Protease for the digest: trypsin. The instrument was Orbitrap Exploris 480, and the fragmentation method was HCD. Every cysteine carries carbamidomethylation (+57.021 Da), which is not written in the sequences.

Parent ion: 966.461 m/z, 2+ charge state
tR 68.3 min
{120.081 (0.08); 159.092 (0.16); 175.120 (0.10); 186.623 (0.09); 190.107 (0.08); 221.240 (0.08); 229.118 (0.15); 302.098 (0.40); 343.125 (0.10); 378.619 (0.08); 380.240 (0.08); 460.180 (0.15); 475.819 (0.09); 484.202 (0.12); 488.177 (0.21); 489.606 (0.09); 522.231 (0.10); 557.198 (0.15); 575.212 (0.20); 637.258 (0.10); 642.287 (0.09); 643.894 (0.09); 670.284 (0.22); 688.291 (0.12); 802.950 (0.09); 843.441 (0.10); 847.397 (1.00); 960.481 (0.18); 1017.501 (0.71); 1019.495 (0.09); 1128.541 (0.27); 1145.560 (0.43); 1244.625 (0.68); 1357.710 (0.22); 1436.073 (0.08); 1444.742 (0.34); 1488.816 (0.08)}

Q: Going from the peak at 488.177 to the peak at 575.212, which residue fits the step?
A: Subtraction gives 87.035, which matches the residue mass of serine (S) (87.032).

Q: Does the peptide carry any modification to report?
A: Modified: yes (deamidation on N1).

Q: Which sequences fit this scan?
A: N[Deamidated]GEWSIVQGLPIDEMSR
Probability correct: 98%

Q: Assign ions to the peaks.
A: W immonium = 159.092, y1 = 175.120, int(ID) = 229.118, b3 = 302.098, a4 = 460.180, b4 = 488.177, y4 = 522.231, b5-H2O = 557.198, b5 = 575.212, y5 = 637.258, b6-H2O = 670.284, b6 = 688.291, y7 = 847.397, y8 = 960.481, y9 = 1017.501, y10-NH3 = 1128.541, y10 = 1145.560, y11 = 1244.625, y12 = 1357.710, y13 = 1444.742

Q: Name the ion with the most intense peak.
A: mz=847.397; ion=y7; description=the last 7 residues (PIDEMSR), charge 1+

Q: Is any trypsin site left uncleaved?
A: It has none.

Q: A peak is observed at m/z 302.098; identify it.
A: m/z: 302.098 | Ion: b3 | Description: the first 3 residues (NGE), charge 1+